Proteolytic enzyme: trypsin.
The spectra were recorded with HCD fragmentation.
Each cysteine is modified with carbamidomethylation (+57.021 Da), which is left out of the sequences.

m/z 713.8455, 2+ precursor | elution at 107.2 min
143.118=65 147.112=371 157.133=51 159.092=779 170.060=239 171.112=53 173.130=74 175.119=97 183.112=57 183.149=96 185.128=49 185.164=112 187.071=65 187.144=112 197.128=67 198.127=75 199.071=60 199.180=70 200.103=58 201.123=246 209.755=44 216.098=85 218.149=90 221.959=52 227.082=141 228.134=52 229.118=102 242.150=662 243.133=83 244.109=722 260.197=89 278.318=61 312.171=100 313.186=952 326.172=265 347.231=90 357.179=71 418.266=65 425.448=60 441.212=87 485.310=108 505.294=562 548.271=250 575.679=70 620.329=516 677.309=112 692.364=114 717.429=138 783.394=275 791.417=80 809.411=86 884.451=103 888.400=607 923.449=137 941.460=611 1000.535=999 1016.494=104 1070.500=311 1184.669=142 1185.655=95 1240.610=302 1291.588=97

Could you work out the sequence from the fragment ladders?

Neutral mass 1425.676 Da (precursor m/z 713.8455, 2+).

y fragments, read from the C-terminus, starting with one water and one proton (19.018):
y1 147.112: +128.094 = K
y2 260.197: +113.085 = L/I
y3 347.231: +87.034 = S
y4 418.266: +71.035 = A
y5 505.294: +87.028 = S
y6 620.329: +115.035 = maybe D
y7 783.394: +163.065 = Y
y8 884.451: +101.057 = T
y9 941.460: +57.009 = G
y10 1070.500: +129.040 = E
y12 1240.610: +170.110 = maybe A + V, or G + L/I; order not shown
From the last y ion to the whole peptide (MH+): 186.07 = W

These singly charged ions give only part of the sequence: W[gap 170.110]EGTY[gap 115.035]SASLK. Any L could be I.

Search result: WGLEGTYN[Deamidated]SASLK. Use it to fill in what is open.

170.110 Da is GL, whose residues add up to 170.106.
115.035 Da is N[Deamidated], whose residues add up to 115.027.
Calculated mass 1425.678 Da; observed 1425.676 Da.

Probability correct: 0.99
Labelled peaks:
159.09,imm(W)
244.11,b2
941.46,y9
505.29,y5
620.33,y6
147.11,y1
1070.50,y10
1240.61,y12
783.39,y7
923.45,y9-H2O
884.45,y8
347.23,y3
260.20,y2
357.18,int. GLEG
418.27,y4